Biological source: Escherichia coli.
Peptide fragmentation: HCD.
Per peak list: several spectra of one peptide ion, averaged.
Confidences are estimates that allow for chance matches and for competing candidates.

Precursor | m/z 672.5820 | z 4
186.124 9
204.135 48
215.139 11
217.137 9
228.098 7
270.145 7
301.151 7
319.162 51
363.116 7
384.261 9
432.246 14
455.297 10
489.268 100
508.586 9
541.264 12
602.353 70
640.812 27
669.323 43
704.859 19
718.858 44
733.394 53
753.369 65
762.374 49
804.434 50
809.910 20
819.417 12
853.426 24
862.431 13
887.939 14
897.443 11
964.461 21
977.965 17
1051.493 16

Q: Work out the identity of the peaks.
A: 204.135 is y2 +GK | 319.162 is y3 +D | 432.246 is y4 +I | 489.268 is y5 +G | 602.353 is y6 +L | 733.394 is y7 +M | 804.434 is y8 +A | 964.461 is y9 +C[Carbamidomethyl] | 1051.493 is y10 +S | 186.124 is b2 +KG | 384.261 is b4 +VV | 455.297 is b5 +A | 541.264 is b11^2 | 640.812 is b13^2 +AQ | 669.323 is b14^2 +G | 718.858 is b15^2 +V | 762.374 is b16^2 +S | 508.586 is b16^3 | 862.431 is b18^2 +LS | 977.965 is b20^2 +C[Carbamidomethyl]A | 301.151 is y3-H2O | 753.369 is b16-H2O^2 | 809.910 is b17-H2O^2 | 853.426 is b18-H2O^2 | 363.116 is internal C[Carbamidomethyl]AM

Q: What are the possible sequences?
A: KGVVAC[Carbamidomethyl]SAGNHAQGVSLSC[Carbamidomethyl]AMLGIDGK
Confidence: 99%
Could also be: nothing close

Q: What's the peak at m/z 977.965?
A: Ion b20^2 is the peak at m/z 977.965: the first 20 residues (KGVVACSAGNHAQGVSLSCA), charge 2+.